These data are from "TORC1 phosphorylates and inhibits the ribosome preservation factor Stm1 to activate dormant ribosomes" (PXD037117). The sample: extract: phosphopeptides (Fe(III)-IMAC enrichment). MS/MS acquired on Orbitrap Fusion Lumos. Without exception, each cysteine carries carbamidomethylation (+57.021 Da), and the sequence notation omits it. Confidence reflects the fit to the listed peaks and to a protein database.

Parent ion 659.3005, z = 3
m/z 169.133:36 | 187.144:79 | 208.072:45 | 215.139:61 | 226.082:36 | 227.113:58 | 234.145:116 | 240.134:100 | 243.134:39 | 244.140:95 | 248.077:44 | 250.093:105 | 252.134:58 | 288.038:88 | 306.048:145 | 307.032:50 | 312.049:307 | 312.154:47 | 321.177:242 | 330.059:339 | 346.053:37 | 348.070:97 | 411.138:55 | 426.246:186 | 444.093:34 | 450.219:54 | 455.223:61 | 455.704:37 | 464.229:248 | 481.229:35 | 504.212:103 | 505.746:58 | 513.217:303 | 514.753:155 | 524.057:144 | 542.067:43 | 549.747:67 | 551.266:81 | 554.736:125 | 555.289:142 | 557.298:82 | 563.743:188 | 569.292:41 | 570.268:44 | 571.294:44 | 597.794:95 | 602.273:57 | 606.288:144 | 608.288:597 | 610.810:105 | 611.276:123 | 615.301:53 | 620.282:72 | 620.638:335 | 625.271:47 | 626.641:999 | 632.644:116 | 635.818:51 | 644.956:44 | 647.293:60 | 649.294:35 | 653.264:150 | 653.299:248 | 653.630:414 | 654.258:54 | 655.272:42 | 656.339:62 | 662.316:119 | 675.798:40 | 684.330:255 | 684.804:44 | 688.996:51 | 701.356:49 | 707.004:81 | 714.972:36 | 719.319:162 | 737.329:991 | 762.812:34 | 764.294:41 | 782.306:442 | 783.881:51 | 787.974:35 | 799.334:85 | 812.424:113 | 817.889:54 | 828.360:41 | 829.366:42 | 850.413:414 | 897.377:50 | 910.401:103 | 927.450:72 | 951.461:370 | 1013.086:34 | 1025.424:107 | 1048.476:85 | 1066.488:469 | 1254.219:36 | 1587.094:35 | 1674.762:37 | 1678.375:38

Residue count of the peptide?
It contains 17 residues.

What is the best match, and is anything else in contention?
- SRS[+79.9663]IEEKDTLEGTESSK	0.98

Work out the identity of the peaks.
187.144 → int. TL-28
215.139 → int. TL
227.113 → b2-17
234.145 → y2
243.134 → int. IE
244.140 → b2
321.177 → y3
411.138 → b3
426.246 → b4-98
450.219 → y4
455.704 → b7^2+
464.229 → b8-98^2+
504.212 → b8-18^2+
513.217 → b8^2+
514.753 → b9-98^2+
551.266 → y5
554.736 → b9-18^2+
555.289 → b5-98
563.743 → b9^2+
571.294 → b10-98^2+
597.794 → y11^2+
608.288 → y6
611.276 → b10-18^2+
620.282 → b10^2+
625.271 → a5
626.641 → p-98^3+
635.818 → b11-98^2+
653.264 → b5
653.299 → p-18^3+
653.630 → p-17^3+
654.258 → b5 iso1
655.272 → b5 iso2
662.316 → y12^2+
675.798 → b11-18^2+
684.330 → b6-98
684.804 → b11^2+
719.319 → y7-18
737.329 → y7
764.294 → b6-18
782.306 → b6
812.424 → b7-98
817.889 → y15-98^2+
828.360 → b14^2+
850.413 → y8
910.401 → b7
927.450 → b8-98
951.461 → y9
1025.424 → b8
1048.476 → y10-18
1066.488 → y10

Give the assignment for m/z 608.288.
The peak at m/z 608.288 comes from y6, that is, the last 6 residues (GTESSK), charge 1+.

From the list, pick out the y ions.
y2, y3, y4, y5, y6, y7, y8, y9, y10, y11 and y12.

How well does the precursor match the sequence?
Calculated m/z: 659.3000; error: +0.7 ppm.

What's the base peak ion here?
m/z 626.641 corresponds to p-98^3+, i.e. the whole peptide after loss of phosphoric acid.